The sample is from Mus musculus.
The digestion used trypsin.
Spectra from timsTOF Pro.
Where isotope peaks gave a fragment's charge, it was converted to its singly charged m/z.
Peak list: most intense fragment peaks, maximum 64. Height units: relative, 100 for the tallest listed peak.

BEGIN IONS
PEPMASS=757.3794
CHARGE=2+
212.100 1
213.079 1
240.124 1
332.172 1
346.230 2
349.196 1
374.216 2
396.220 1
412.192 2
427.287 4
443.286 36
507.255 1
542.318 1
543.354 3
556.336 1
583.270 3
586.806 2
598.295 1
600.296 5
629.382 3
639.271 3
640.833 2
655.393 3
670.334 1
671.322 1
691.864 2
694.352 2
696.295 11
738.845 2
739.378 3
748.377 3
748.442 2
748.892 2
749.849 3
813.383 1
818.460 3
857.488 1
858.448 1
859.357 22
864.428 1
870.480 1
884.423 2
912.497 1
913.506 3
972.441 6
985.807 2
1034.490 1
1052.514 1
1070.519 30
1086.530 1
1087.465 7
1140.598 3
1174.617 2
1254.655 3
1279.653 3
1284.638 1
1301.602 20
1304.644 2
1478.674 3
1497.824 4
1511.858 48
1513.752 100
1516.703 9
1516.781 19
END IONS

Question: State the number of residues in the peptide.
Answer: 12 residues.

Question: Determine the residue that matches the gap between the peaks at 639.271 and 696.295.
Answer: A difference of 57.024 is observed; it matches glycine (G), residue mass 57.021.

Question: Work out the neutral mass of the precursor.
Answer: The m/z less the proton mass (1.00728), all multiplied by 2, is 1512.744 Da.

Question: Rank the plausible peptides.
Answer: LVK[+86.0368]DIYGGDYER (confidence 90%)

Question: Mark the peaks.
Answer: 427.287 b3, 542.318 b4, 639.271 y5, 655.393 b5, 696.295 y6, 748.377 precursor-18^2, 818.460 b6, 857.488 b7-18, 858.448 b7-17, 859.357 y7, 972.441 y8, 1087.465 y9, 1301.602 y10, 1513.752 precursor

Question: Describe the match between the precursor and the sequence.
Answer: Since the calculated m/z is 757.3803, the error works out to -1.2 ppm.

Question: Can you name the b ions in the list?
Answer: b3, b4, b5 and b6.